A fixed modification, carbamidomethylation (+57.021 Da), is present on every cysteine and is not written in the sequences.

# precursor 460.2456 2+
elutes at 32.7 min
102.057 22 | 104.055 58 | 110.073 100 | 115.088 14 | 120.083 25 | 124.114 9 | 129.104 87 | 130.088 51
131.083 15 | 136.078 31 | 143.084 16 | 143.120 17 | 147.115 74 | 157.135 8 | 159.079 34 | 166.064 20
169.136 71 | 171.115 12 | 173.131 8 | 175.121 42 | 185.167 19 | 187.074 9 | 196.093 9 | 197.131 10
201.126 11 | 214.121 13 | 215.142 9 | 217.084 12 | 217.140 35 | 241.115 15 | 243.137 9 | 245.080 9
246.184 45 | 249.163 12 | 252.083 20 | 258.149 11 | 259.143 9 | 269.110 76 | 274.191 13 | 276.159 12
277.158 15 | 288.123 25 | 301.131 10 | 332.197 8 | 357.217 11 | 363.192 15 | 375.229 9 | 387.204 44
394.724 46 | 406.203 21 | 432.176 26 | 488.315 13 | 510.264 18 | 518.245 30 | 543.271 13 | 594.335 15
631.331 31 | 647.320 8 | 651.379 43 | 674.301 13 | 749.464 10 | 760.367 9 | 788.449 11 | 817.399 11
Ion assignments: y1 at 147.115, y2 at 246.184, y3 at 375.229, y4 at 488.315, y5 at 651.379, y6++ at 394.724, b2 at 269.110, b3 at 432.176, b5 at 674.301, y1-H2O at 129.104, y1-NH3 at 130.088, y3-H2O at 357.217, a2 at 241.115, int(IE-CO) at 215.142, int(IE) at 243.137, int(YI-CO) at 249.163, int(YI) at 277.158, int(HY) at 301.131, int(YIE) at 406.203, imm. E at 102.057, imm. M at 104.055, imm. H at 110.073, imm. Y at 136.078
Candidates: {"MHYIEVK": "99%"}
Modified residues: none
Calculated monoisotopic mass: 918.4633 Da
Error: +14.5 ppm
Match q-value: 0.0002
Protein: Metal ABC transporter ATP-binding protein (RAK27_03920, A0AAW9K237)
Taxon: Carnobacterium maltaromaticum
Neutral mass: 918.477 Da
Order not fixed by the main ion series: none

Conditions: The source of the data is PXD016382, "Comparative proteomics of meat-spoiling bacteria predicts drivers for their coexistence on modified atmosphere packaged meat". Sample conditions: material: bacterial cells; medium: meat simulation medium; time: exponential growth phase. Proteolytic enzyme: trypsin. Spectra were recorded on Q Exactive HF-X using HCD fragmentation.